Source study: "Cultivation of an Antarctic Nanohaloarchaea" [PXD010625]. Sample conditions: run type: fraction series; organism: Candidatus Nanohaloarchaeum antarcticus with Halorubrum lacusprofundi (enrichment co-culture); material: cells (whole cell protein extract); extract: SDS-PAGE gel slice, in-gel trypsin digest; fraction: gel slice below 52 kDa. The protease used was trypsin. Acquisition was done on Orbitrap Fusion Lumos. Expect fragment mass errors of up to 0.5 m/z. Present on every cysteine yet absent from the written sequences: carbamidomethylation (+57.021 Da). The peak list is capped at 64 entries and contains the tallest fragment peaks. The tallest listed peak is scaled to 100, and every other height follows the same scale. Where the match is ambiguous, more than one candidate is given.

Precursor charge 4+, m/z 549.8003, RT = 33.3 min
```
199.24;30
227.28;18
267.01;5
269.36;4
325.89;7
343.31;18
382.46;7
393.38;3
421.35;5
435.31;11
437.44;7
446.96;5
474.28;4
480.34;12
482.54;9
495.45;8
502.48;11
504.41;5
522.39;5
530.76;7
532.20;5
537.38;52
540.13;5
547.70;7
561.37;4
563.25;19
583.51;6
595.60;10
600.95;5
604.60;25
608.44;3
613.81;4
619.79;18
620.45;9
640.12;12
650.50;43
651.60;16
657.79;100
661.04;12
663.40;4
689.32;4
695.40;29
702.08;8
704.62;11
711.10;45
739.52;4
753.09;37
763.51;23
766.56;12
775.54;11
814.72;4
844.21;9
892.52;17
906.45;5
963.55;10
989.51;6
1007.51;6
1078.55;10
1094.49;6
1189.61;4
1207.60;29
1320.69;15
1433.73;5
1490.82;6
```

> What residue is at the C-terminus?
R (arginine).

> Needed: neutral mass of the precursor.
Evaluating 4 × (m/z − 1.00728) gives 2195.172 Da.

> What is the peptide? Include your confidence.
* LLLGLHEPDSGTAELLGHPAR (99%)

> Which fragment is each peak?
y19^3 (657.79); y5 (537.38); y14^2 (711.10); y6 (650.50); a2 (199.24); y20^3 (695.40); y7 (763.51); y16^3 (563.25); y18^3 (619.79); y3 (343.31); b2 (227.28); y8 (892.52); y6 iso1 (651.60); y15-H2O^2 (766.56); y4 (480.34); y15^2 (775.54); y9 (963.55); y9^2 or a5 (482.54); y16^2 (844.21); y14-H2O^2 (702.08); y6^2 (325.89); b8^2 (437.44); y7^2 (382.46); y8^2 (446.96); b14 (1433.73); y11^2 (561.37); y5^2 (269.36); b12-H2O^2 (608.44)

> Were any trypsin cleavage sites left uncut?
None present.